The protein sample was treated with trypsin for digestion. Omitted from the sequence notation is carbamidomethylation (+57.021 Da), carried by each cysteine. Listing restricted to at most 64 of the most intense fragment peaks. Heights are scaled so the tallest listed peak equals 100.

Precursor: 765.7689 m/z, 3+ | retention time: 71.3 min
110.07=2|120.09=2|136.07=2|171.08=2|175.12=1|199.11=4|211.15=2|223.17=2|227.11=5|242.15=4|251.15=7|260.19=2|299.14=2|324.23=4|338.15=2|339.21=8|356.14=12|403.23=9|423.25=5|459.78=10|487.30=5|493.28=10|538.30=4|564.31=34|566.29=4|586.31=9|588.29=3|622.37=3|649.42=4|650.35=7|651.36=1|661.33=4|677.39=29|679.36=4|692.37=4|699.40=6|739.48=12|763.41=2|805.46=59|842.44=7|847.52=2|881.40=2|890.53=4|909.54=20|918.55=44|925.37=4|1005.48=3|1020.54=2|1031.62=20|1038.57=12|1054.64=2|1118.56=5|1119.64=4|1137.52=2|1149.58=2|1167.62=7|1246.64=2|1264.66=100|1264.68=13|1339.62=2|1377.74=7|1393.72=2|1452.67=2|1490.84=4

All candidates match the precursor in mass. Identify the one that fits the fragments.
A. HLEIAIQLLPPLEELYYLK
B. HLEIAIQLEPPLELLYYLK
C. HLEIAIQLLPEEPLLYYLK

Option C, HLEIAIQLLPEEPLLYYLK.

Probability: 99%
Peak annotations: 586.31 (y4), 699.40 (y5), 909.54 (y7), 1038.57 (y8), 1167.62 (y9), 1264.68 (y10), 1377.74 (y11), 1490.84 (y12), 251.15 (b2), 493.28 (b4), 564.31 (b5), 677.39 (b6), 339.21 (b6++), 805.46 (b7), 403.23 (b7++), 918.55 (b8), 459.78 (b8++), 1031.62 (b9), 356.14 (int PEE), 650.35 (int PLLYY), 679.36 (int PEEPLL), 110.07 (immonium H)